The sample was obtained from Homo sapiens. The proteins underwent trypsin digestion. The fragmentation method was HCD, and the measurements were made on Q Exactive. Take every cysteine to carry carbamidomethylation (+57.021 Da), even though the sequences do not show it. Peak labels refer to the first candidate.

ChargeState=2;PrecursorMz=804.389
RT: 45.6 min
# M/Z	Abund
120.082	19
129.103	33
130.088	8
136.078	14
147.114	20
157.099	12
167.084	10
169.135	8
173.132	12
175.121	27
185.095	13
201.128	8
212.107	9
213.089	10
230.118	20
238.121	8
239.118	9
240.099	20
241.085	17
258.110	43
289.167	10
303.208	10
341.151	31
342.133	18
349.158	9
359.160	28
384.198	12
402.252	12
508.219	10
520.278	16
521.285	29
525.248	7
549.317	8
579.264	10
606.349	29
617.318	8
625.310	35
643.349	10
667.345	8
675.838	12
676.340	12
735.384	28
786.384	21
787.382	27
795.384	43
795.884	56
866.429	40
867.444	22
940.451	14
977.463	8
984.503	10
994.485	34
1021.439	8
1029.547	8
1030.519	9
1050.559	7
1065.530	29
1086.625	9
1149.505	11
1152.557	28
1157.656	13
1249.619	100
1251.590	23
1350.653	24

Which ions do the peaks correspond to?
175.121 (y_1); 289.167 (y_2); 402.252 (y_3); 549.317 (y_4); 606.349 (y_5); 735.384 (y_6); 866.429 (y_7); 994.485 (y_8); 1065.530 (y_9); 1152.557 (y_10); 1249.619 (y_11); 625.310 (y_11(2+)); 1350.653 (y_12); 675.838 (y_12(2+)); 258.110 (b_2); 359.160 (b_3); 977.463 (y_8-NH3); 240.099 (b_2-H2O); 241.085 (b_2-NH3); 341.151 (b_3-H2O); 342.133 (b_3-NH3); 230.118 (a_2); 795.384 (p-H2O(2+)); 795.884 (p-NH3(2+)); 157.099 (PS-CO internal); 167.084 (PS-H2O internal); 185.095 (PS internal); 120.082 (imm F); 676.340 (y_12(2+) iso1)

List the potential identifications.
QETPSAQMEGFLNR
How sure: high, 99%

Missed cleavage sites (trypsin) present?
None were missed.

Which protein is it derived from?
Spectrin beta chain, non-erythrocytic 1 (SPTBN1, Q01082), residues 2193 to 2206.